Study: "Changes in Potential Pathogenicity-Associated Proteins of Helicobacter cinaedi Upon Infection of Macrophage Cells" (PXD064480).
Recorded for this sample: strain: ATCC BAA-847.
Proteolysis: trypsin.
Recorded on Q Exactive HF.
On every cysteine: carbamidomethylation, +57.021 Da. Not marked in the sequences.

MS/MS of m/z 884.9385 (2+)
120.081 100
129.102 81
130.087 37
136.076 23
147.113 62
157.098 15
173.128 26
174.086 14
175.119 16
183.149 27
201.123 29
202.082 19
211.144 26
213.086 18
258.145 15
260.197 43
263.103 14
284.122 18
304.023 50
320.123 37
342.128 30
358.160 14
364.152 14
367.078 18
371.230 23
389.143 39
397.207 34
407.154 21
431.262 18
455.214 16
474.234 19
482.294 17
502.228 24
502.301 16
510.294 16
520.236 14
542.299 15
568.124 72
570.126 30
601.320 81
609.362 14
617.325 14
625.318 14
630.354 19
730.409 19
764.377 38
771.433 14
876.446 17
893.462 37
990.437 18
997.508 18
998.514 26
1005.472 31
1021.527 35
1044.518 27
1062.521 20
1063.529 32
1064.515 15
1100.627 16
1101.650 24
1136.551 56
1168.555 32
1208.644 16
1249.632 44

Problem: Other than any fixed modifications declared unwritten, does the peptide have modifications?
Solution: Yes. On the peptide: deamidation on N1.

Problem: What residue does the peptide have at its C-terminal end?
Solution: K = lysine.

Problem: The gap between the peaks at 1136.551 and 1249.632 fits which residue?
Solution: A gap of 113.081 fits leucine or isoleucine (L/I), residue mass 113.084.

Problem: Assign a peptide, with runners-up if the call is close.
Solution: N(deam)GFSLLDKEYPDELK [firm, 98%]

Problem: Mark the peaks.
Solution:
120.081,imm(F)
129.102,y1-H2O
130.087,y1-NH3
136.076,imm(Y)
147.113,y1
173.128,SL-CO internal
201.123,SL internal
213.086,PD internal
258.145,KE internal
260.197,y2
320.123,b3
342.128,PDE internal
358.160,DEL internal
371.230,y3-H2O
389.143,b4-H2O
407.154,b4
455.214,PDEL internal
502.228,b5-H2O
520.236,b5
601.320,y5
625.318,y10^2
764.377,y6
876.446,b8
1005.472,b9
1021.527,y8
1136.551,y9
1168.555,b10
1249.632,y10

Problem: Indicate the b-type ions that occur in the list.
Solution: b3, b4, b5, b8, b9 and b10.

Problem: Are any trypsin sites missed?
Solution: The missed-cleavage count is 1, with no cut after K8.

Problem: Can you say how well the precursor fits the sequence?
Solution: The calculated m/z comes out at 884.9356, for an error of +3.2 ppm.

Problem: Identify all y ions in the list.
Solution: y1, y2, y5, y6, y8, y9 and y10.